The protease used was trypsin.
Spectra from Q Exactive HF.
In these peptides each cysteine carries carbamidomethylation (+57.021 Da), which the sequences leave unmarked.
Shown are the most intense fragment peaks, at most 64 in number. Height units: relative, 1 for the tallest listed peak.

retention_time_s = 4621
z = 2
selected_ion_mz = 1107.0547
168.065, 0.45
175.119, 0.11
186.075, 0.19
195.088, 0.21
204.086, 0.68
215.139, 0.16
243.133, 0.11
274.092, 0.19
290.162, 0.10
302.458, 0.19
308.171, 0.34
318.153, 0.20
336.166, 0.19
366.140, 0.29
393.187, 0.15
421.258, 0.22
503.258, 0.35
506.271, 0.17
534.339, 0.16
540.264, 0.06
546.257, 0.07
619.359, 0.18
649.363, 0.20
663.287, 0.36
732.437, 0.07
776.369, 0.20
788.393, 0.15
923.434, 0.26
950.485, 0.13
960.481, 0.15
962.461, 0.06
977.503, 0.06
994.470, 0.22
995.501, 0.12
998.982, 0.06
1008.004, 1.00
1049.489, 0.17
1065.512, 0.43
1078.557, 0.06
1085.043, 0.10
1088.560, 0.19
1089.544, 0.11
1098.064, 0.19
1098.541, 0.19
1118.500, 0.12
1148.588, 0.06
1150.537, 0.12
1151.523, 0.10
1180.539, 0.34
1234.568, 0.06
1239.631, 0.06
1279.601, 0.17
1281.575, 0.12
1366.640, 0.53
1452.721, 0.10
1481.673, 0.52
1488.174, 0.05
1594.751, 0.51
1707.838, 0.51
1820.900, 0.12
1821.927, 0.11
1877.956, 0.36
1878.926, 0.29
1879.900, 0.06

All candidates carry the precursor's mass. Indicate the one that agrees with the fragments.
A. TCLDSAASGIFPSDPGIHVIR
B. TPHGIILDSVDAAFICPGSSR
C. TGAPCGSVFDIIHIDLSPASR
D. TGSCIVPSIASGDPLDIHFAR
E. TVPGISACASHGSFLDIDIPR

B, TPHGIILDSVDAAFICPGSSR. Matching b and y ions: 1 for A, 22 for B, 1 for C, 2 for D and 1 for E.

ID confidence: 0.99
Fragment ions:
* 1008.00 = y19^2
* 1366.64 = y13
* 1481.67 = y14
* 1594.75 = y15
* 1707.84 = y16
* 1065.51 = y10
* 1877.96 = y18
* 663.29 = y6
* 503.26 = y5
* 308.17 = a3
* 1180.54 = y11
* 923.43 = y8
* 421.26 = internal HGII
* 994.47 = y9
* 195.09 = internal HG
* 776.37 = y7
* 318.15 = b3-18
* 336.17 = b3
* 1098.54 = parent-17^2
* 619.36 = b6
* 506.27 = b5
* 1279.60 = y12
* 393.19 = b4
* 1820.90 = y17
* 175.12 = y1
* 732.44 = b7
* 1148.59 = b11